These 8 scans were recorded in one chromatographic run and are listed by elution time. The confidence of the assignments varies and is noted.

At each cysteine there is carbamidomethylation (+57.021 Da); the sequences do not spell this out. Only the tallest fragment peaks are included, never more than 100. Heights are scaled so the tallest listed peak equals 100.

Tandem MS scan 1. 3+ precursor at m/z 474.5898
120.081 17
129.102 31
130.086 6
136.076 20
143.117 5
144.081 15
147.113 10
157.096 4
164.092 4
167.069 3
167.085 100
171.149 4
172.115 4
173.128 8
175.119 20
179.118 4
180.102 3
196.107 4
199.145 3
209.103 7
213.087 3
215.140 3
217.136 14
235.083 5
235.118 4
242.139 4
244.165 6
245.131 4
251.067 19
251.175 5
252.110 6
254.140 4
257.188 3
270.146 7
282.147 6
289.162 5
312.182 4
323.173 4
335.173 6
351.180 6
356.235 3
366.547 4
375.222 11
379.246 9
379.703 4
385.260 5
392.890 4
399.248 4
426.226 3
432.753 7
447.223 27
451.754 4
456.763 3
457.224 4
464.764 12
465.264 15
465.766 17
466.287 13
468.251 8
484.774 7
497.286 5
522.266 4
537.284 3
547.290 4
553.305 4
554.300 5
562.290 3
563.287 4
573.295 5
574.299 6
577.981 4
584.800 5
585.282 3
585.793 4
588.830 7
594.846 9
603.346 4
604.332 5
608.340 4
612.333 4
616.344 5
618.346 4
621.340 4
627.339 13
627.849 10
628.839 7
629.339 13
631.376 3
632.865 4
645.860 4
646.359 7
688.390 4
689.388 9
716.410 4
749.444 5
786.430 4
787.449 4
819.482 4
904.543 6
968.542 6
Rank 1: MLAHPLHVISM(+15.99)R as its M+1 isotope (0.75)
Annotation:
- 175.119: y1 +R
- 522.266: y4 +ISM(+15.99)
- 621.340: y5 +V
- 379.703: y6(2+) +H
- 968.542: y8 +PL
- 484.774: y8(2+)
- 553.305: y9(2+) +H
- 588.830: y10(2+) +A
- 245.131: b2 +ML
- 904.543: y8-CH4SO
- 217.136: a2
- 468.251: precursor-H2O(3+)

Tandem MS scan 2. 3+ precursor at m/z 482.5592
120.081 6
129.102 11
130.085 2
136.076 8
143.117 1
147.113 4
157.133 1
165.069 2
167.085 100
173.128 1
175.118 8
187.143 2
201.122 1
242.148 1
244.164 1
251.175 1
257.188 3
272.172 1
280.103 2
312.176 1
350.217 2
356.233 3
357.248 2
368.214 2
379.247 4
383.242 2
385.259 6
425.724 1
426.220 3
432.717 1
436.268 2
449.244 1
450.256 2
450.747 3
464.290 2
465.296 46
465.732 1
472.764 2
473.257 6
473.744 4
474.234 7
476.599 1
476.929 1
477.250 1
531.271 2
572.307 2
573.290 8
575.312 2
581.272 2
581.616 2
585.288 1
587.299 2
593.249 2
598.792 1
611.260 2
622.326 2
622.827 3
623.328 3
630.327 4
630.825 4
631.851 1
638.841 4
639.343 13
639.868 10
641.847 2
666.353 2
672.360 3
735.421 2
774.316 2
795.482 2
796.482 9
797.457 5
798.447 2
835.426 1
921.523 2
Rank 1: (+27.99)-NHPSFYVFNHR (0.35)
Annotation:
- 175.118: y1 +R
- 312.176: y2 +H
- 426.220: y3 +N
- 573.290: y4 +F
- 672.360: y5 +V
- 835.426: y6 +Y
- 280.103: b2 +(+27.99)-NH
- 611.260: b5 +PSF
- 774.316: b6 +Y
- 593.249: b5-H2O
- 120.081: imm F
- 136.076: imm Y

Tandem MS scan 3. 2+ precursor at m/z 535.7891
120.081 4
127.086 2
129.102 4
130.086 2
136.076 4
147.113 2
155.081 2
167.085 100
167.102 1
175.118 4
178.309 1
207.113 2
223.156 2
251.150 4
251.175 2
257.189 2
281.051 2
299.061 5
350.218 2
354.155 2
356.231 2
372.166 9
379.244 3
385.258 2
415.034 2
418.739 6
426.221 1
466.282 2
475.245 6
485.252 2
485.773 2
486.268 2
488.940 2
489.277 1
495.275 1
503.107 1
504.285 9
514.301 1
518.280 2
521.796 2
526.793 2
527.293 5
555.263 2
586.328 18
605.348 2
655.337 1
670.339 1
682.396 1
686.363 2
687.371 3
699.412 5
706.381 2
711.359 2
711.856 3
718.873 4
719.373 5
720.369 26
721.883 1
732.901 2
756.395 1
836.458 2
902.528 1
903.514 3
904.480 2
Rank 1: SFHLPINSR (0.99)
Monoisotopic mass: 1069.5669 Da; Error: -3.0 ppm; Bonds covered: 5 of 8
Annotation:
- 175.118: y1 +R
- 489.277: y4 +INS
- 586.328: y5 +P
- 699.412: y6 +L
- 418.739: y7(2+) +H
- 372.166: b3 +SFH
- 485.252: b4 +L
- 354.155: b3-H2O
- 207.113: a2
- 120.081: imm F

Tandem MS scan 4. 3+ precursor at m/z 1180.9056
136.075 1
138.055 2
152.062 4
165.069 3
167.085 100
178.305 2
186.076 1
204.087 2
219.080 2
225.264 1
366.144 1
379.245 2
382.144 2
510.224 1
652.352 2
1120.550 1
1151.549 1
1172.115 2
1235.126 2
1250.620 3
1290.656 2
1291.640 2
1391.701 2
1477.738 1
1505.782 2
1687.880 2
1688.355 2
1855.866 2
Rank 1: AM(+15.99)YFTQALQAGTVWVNTYNIVTCHTPFGGFK as its M+2 isotope (0.85)
Monoisotopic mass: 3537.6850 Da; Bonds covered: 10 of 30
Annotation:
- 652.352: y6
- 1151.549: y10
- 1250.620: y11 +V
- 1477.738: y13 +NI
- 1855.866: y16 +NTY
- 1120.550: y19(2+) +VWV
- 1235.126: y22(2+) +AGT
- 1505.782: y27(2+)
- 219.080: b2 +AM(+15.99)
- 382.144: b3 +Y
- 1290.656: y23-NH3(2+)
- 136.075: imm Y

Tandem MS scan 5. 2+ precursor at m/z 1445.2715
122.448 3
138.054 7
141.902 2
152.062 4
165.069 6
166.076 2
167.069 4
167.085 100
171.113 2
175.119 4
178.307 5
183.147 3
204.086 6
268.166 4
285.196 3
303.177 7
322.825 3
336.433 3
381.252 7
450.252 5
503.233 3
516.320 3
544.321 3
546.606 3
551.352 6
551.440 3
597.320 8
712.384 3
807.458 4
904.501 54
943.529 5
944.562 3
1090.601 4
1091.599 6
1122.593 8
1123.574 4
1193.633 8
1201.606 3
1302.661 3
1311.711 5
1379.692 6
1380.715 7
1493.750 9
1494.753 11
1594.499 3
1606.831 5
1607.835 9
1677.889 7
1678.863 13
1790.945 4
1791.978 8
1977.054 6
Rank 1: AVVPLGLYTGQLALNWAW(+31.99)PPIFFGAR (0.80)
Annotation:
- 175.119: y1 +R
- 303.177: y3 +GA
- 450.252: y4 +F
- 597.320: y5 +F
- 807.458: y7 +PI
- 904.501: y8 +P
- 1122.593: y9 +W(+31.99)
- 1193.633: y10 +A
- 1379.692: y11 +W
- 1493.750: y12 +N
- 1606.831: y13 +L
- 1677.889: y14 +A
- 1790.945: y15 +L
- 171.113: b2 +AV
- 268.166: internal-PLG
- 381.252: internal-PLGL
- 544.321: internal-PLGLY
- 1494.753: y12 13C
- 1607.835: y13 13C

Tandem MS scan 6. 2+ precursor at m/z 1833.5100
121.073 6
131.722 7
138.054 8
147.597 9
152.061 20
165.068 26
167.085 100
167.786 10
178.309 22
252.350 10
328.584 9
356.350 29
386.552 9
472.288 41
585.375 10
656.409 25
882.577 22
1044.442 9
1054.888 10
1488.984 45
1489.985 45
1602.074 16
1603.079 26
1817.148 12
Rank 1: LTNTNISDAQEM(+15.99)ETVWTILPAIILVLIALPSLR as its M+1 isotope (0.50)
Annotation:
- 472.288: y4
- 585.375: y5 +L
- 656.409: y6 +A
- 882.577: y8 +LI
- 1488.984: y14
- 1602.074: y15 +L
- 1489.985: y14 13C
- 1603.079: y15 13C

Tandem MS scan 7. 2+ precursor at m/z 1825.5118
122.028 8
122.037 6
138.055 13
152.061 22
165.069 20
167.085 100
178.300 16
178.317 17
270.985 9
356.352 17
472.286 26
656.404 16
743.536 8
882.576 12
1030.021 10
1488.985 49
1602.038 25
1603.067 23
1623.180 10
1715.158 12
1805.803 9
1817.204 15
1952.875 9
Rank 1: LTNTNISDAQEMETVWTILPAIILVLIALPSLR as its M+1 isotope (0.45); alternatively LTNTN(+0.98)ISDAQEMETVWTILPAIILVLIALPSLR (0.05); alternatively LTN(+0.98)TNISDAQEMETVWTILPAIILVLIALPSLR (0.05)
Annotation (top candidate):
- 472.286: y4
- 656.404: y6 +AL
- 882.576: y8 +LI
- 1488.985: y14
- 1715.158: y16 +IL

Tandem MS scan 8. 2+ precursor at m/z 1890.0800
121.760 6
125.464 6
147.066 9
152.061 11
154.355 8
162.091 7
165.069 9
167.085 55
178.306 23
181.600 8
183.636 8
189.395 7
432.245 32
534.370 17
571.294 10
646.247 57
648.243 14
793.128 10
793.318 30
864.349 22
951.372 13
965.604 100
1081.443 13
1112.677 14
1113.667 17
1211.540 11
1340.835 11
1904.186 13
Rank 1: (+27.99)-M(+15.99)NENLFASFIAPTILGLPAAVLIILFPPLLIPTSK (0.40)
Annotation:
- 432.245: y4
- 965.604: y9
- 1112.677: y10 +F
- 646.247: b5
- 793.318: b6 +F
- 864.349: b7 +A
- 951.372: b8 +S
- 1211.540: b10 +FI
- 1081.443: b9-NH3

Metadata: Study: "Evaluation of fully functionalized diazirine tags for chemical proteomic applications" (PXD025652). Taxon: Homo sapiens. Photo-affinity labeling with fully functionalized diazirine tags was used to compare the proteins captured by different tags and probes in human cells. Labeled proteins were enriched on streptavidin and quantified by TMT 10-plex proteomics. Digestion of the proteins employed trypsin. Mass spectrometer: Orbitrap Fusion Lumos. Fragmentation method: HCD.